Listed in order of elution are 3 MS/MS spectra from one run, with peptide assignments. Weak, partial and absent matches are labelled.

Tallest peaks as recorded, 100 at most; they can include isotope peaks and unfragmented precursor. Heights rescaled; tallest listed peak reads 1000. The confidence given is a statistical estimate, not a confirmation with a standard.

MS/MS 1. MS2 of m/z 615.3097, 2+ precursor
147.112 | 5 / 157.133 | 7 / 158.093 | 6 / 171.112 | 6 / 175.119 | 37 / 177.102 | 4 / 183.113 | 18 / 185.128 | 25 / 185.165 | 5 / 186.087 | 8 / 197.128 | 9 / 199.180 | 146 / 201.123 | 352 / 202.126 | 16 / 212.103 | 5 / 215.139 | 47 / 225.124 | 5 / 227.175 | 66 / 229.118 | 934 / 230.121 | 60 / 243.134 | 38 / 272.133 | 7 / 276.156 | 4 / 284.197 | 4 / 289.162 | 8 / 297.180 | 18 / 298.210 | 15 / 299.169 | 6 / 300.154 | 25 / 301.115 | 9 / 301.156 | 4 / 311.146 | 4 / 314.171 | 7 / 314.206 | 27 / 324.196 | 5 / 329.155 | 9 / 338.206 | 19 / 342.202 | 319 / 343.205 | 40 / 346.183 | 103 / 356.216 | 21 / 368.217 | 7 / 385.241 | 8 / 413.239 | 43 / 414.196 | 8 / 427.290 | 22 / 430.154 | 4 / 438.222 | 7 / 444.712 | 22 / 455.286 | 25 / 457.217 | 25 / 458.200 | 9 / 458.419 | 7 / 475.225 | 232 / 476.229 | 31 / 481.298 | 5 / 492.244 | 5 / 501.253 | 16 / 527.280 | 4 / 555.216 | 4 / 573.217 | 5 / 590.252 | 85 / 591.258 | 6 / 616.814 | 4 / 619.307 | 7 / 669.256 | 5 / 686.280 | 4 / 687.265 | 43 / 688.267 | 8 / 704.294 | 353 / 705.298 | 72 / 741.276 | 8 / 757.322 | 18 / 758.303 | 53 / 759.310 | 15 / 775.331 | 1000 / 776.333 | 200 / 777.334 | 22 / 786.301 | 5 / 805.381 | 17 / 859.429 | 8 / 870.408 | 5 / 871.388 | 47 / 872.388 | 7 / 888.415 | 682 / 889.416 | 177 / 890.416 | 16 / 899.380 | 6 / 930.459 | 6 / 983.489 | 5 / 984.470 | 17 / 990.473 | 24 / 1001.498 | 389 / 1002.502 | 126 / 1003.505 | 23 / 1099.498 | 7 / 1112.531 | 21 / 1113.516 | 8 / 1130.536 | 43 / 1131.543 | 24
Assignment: VEILANDQ(deam)GNR (confidence 50%) or VEIIANDQ(deam)GNR (confidence 50%)
Ion assignments for the leading candidate:
157.133	int. LA-CO
158.093	y1-NH3
175.119	y1
185.128	int. LA
186.087	int. AN
199.180	int. IL-CO
201.123	a2
202.126	a2 M+1
215.139	int. EI-CO
225.124	int. EI-H2O
227.175	int. IL
229.118	b2
230.121	b2 M+1
243.134	int. EI
272.133	y2-NH3
289.162	y2
298.210	int. ILA
299.169	int. LAN
301.115	int. AND
314.206	a3
329.155	y3-NH3
338.206	int. EIL-H2O
342.202	b3
343.205	b3 M+1
346.183	y3
356.216	int. EIL
414.196	int. LAND
427.290	a4
430.154	int. ANDQ(deam)
444.712	y8^2
455.286	b4
457.217	y4-H2O
458.200	y4-NH3
475.225	y4
476.229	y4 M+1
492.244	y9-H2O^2
501.253	y9^2
590.252	y5
591.258	y5 M+1
686.280	y6-H2O
687.265	y6-NH3
688.267	y6-NH3 M+1
704.294	y6
705.298	y6 M+1
757.322	y7-H2O
758.303	y7-NH3
759.310	y7-NH3 M+1
775.331	y7
776.333	y7 M+1
777.334	y7 M+2
870.408	y8-H2O
871.388	y8-NH3
872.388	y8-NH3 M+1
888.415	y8
889.416	y8 M+1
890.416	y8 M+2
983.489	y9-H2O
984.470	y9-NH3
1001.498	y9
1002.502	y9 M+1
1003.505	y9 M+2
1112.531	y10-H2O
1113.516	y10-NH3
1130.536	y10
1131.543	y10 M+1

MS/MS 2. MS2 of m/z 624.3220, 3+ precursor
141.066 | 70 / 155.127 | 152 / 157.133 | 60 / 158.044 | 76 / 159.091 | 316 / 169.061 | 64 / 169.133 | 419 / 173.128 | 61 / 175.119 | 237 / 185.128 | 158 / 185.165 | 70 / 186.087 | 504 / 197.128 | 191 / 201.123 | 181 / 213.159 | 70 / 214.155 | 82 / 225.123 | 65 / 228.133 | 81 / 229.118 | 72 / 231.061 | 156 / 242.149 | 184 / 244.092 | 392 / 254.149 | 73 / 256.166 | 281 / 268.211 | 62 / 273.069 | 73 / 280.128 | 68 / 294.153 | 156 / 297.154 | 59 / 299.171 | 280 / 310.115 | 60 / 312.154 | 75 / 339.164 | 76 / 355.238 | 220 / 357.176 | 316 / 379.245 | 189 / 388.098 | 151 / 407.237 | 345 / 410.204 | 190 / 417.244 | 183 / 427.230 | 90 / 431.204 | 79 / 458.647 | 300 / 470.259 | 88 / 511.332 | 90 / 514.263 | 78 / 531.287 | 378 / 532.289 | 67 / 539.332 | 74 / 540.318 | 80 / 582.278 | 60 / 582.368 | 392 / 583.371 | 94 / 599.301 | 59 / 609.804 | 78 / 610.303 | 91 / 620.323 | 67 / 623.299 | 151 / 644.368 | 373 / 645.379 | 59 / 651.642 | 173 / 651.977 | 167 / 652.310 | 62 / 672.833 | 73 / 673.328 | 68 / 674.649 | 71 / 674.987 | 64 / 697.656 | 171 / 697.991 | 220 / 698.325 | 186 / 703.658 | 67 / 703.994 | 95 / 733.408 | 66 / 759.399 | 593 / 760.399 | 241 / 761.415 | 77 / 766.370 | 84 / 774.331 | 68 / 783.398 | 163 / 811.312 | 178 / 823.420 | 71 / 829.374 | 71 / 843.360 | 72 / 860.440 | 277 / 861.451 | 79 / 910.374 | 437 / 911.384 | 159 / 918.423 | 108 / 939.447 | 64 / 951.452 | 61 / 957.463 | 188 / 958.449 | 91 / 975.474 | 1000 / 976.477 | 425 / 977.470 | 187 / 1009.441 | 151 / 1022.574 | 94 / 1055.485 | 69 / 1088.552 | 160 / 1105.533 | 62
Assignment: ANLQIDQIN(deam)TDLNLER (confidence 99%)
PTMs: deamidation on N9 | Bond coverage: 12 of 15 | Protein: Myosin-9 (MYH9, P35579) | Species: Homo sapiens
Ion assignments:
169.061	b2-NH3
175.119	y1
186.087	b2
299.171	b3
357.176	int. QID
410.204	b4-NH3
417.244	y3
427.230	b4
470.259	int. LQID
514.263	y4-NH3
531.287	y4
532.289	y4 M+1
540.318	b5
644.368	y5
759.399	y6
760.399	y6 M+1
766.370	b7-NH3
783.398	b7
860.440	y7
861.451	y7 M+1
957.463	y8-H2O
958.449	y8-NH3
975.474	y8
976.477	y8 M+1
1088.552	y9

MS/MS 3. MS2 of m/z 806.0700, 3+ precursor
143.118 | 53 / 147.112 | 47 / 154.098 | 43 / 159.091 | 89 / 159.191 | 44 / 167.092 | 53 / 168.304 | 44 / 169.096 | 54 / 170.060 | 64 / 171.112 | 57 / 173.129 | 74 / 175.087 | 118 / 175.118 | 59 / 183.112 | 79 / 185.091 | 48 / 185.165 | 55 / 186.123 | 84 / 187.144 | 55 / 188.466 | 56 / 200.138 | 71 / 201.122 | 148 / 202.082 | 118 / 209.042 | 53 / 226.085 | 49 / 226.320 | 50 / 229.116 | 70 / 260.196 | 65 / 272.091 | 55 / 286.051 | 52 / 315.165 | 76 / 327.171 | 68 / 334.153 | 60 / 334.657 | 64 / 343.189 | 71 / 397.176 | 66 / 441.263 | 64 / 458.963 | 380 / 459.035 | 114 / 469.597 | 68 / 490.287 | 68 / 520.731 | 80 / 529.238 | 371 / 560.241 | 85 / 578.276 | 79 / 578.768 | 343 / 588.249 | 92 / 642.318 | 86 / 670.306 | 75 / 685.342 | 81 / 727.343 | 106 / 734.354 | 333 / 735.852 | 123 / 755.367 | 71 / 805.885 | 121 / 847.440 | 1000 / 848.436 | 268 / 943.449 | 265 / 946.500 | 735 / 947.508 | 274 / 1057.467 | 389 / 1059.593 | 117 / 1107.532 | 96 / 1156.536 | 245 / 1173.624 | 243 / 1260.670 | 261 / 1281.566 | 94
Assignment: WRVENQEN(deam)VSNLVIEDTELK (confidence 70%) or WRVENQ(deam)ENVSNLVIEDTELK (confidence 25%)
Protein: Adenylyl cyclase-associated protein 1 (CAP1, Q01518) | Species: Homo sapiens
Ion assignments for the leading candidate:
147.112	y1
159.091	W immonium
201.122	int. VE-CO
202.082	int. SN
229.116	int. VE
260.196	y2
315.165	int. SNL
334.657	b5-NH3^2
343.189	b2
490.287	y4
520.731	b8-NH3^2
529.238	b8^2
578.768	b9^2
670.306	b11-H2O^2
685.342	b5
727.343	b12-NH3^2
734.354	y6
735.852	b12^2
847.440	y7
848.436	y7 M+1
946.500	y8
947.508	y8 M+1
1057.467	b8
1059.593	y9
1156.536	b9
1173.624	y10
1260.670	y11

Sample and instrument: The sample comes from Homo sapiens. Protease: trypsin. Peptide fragmentation: HCD.